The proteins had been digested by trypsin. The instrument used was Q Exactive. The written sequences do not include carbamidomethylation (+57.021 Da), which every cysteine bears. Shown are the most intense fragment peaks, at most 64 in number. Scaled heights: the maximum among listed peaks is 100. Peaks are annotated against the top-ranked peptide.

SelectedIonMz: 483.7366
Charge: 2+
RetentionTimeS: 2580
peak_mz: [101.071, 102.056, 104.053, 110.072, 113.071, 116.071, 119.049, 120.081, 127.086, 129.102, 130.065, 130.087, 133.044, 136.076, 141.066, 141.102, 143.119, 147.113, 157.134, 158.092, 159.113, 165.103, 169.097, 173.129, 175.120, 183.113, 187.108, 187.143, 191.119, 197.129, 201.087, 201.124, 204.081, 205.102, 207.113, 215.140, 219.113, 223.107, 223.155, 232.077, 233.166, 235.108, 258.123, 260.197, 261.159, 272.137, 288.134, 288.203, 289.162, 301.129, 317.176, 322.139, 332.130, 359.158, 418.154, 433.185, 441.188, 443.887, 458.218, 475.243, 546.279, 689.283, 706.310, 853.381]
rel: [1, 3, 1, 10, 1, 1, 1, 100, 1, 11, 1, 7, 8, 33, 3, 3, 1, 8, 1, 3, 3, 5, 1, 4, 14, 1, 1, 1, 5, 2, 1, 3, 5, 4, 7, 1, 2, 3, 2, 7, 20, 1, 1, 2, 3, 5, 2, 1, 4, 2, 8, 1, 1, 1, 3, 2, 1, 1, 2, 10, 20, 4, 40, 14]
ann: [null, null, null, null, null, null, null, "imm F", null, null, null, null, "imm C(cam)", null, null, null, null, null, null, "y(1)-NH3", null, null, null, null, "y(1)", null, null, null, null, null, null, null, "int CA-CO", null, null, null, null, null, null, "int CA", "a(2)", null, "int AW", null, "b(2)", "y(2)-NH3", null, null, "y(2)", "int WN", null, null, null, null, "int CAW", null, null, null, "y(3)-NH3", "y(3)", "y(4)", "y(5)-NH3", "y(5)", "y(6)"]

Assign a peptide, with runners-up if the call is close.
LFCAWNR
Confidence: secure

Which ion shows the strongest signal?
For m/z 120.081, the assignment is imm F: the immonium ion of phenylalanine.

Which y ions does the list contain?
y1, y2, y3, y4, y5 and y6.

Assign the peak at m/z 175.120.
Identity of m/z 175.120: y(1) - the last residue (R), charge 1+.